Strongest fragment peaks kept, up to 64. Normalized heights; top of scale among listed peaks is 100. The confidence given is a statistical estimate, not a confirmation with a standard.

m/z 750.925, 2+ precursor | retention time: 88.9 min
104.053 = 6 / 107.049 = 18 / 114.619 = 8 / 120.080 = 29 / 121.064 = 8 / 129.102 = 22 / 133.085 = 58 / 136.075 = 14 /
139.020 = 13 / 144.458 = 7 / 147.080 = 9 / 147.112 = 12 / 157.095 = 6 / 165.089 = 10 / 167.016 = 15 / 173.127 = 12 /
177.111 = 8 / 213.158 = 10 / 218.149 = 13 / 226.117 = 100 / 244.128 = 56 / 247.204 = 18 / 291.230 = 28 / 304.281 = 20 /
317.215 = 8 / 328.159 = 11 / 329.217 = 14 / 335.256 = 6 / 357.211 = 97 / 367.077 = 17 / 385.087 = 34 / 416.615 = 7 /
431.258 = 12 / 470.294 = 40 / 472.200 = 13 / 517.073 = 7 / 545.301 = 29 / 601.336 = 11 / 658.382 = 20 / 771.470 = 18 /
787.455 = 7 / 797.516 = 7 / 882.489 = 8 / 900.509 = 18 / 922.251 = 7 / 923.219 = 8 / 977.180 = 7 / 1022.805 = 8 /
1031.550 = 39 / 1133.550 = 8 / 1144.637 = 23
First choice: ATIASAVSKAMIPLQ 0.55 / ATAISAVSKAMIPLQ 0.20
Precursor neutral mass: 1499.835 Da
Identified fragments for the leading candidate: 104.053 imm M; 329.217 a4; 357.211 b4; 470.294 y4; 601.336 y5; 900.509 b10; 1031.550 b11; 1144.637 b12

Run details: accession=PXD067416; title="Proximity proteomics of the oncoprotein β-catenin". Sample species: Homo sapiens. Conditions of this sample: strain: HEK293T; material: cells, streptavidin pull-down of biotinylated proteins; treatment: biotin; dose: 500 µM biotin; time: 3 h biotin labelling; medium: DMEM with 10% fetal bovine serum. Proteolysis was carried out with trypsin. Fragment spectra were generated by HCD and measured on LTQ Orbitrap Velos.